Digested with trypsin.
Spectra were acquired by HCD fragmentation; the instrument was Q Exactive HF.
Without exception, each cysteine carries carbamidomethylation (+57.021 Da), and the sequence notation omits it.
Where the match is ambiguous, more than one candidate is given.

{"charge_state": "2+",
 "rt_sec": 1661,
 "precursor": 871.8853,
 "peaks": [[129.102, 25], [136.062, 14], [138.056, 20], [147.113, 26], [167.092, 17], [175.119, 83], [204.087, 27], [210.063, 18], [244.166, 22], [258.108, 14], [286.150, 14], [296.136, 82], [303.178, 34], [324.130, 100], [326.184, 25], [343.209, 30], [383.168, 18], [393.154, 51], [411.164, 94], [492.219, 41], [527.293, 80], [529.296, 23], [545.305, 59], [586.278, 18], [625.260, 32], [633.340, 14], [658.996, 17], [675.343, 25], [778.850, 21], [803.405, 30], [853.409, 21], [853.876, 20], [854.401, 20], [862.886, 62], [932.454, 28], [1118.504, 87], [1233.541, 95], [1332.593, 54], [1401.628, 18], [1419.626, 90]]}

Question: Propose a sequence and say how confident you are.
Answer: [Acetyl]-SGHSVDGEEQSSSAPAR 99%

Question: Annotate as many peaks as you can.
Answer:
324.130 b3+
1233.541 y12+
411.164 b4+
1419.626 y14+
1118.504 y11+
175.119 y1+
296.136 a3+
862.886 prec-H2O++
1332.593 y13+
393.154 b4-H2O+
492.219 b5-H2O+
625.260 b6+
803.405 y8+
343.209 y3+
932.454 y9+
326.184 y3-NH3+
675.343 y7+
778.850 y15++
383.168 a4+
1401.628 y14-H2O+
258.108 EQ internal

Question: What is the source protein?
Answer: E3 ubiquitin-protein ligase UBR5 (ubr-5, G5EDT9, Caenorhabditis elegans), residues 2 to 18.

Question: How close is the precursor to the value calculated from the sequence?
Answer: Since the calculated m/z is 871.8824, the error works out to +3.3 ppm.